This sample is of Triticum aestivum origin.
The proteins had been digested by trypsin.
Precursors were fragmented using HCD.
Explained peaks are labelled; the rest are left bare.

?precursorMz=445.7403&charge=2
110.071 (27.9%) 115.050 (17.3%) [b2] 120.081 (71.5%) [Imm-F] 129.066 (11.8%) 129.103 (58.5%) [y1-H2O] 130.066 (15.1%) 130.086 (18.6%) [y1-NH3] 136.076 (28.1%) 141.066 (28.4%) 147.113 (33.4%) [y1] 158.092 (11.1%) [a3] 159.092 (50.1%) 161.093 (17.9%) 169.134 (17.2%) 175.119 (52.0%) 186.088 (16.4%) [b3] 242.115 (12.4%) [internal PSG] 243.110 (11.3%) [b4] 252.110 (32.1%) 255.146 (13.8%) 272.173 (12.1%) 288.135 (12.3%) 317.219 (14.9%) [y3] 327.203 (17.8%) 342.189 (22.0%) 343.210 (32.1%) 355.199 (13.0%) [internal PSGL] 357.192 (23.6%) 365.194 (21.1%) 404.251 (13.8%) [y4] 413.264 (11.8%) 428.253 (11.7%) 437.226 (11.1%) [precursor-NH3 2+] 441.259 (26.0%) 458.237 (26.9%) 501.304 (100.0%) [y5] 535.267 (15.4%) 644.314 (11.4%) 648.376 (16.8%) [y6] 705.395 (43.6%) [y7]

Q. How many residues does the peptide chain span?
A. Number of residues: 10.

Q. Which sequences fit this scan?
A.
1. GGAGFPSGLK: 0.99

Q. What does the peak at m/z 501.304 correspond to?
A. For m/z 501.304, the assignment is y5: the last 5 residues (PSGLK), charge 1+.

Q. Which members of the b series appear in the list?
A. b2, b3 and b4.

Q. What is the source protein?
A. NADH dehydrogenase [ubiquinone] flavoprotein 1, mitochondrial (CAMPLR22A2D_LOCUS2285, A0A9R1ETE4), residues 130 to 139; it is shared, with other genes numbering 2.

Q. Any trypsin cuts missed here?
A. No, none.